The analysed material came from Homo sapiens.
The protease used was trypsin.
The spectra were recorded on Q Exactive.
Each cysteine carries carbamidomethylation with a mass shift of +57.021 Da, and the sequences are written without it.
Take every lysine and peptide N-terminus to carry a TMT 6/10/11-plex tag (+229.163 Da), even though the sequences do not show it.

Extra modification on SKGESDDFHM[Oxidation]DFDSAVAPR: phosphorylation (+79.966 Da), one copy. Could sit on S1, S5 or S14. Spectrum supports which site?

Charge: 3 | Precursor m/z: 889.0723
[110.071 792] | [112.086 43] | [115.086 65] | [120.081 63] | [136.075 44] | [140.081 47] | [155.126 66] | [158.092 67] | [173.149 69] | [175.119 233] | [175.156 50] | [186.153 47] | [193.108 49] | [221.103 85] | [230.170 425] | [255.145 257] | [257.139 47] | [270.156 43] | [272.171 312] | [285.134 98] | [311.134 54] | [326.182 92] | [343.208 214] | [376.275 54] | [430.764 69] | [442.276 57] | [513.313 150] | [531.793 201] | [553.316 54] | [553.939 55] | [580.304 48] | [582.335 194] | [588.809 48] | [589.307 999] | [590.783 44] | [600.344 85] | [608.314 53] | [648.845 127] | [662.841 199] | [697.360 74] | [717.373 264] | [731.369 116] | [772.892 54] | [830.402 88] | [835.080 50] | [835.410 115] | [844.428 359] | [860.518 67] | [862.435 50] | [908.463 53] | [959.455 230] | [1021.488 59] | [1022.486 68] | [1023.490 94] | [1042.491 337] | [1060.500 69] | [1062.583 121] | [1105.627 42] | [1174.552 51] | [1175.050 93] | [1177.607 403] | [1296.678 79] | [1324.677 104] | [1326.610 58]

Site assignment: S14 (SKGESDDFHM[Oxidation]DFDS[Phospho]AVAPR). For b6++ at 531.793, b7++ at 589.307 and b7 at 1177.607, S14 gives a match and placement on S5 gives none. Placement on S14 fits b6++ at 531.793, b7++ at 589.307 and b7 at 1177.607; placement on S1 does not.

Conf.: near certain
Peak assignments:
| m/z | ion |
|---|---|
| 175.119 | y1 |
| 272.171 | y2 |
| 343.208 | y3 |
| 442.276 | y4 |
| 513.313 | y5 |
| 860.518 | b4 |
| 430.764 | b4++ |
| 1062.583 | b6 |
| 531.793 | b6++ |
| 1177.607 | b7 |
| 589.307 | b7++ |
| 1324.677 | b8 |
| 662.841 | b8++ |
| 731.369 | b9++ |
| 158.092 | y1-NH3 |
| 255.145 | y2-NH3 |
| 326.182 | y3-NH3 |
| 582.335 | y6-H3PO4 |
| 697.360 | y7-H3PO4 |
| 844.428 | y8-H3PO4 |
| 959.455 | y9-H3PO4 |
| 580.304 | b7-H2O++ |
| 1296.678 | a8 |
| 257.139 | internal FH-CO |
| 285.134 | internal FH |
| 110.071 | Imm-H |
| 112.086 | Imm-R-NH3 |
| 120.081 | Imm-F |
| 230.170 | tag ion |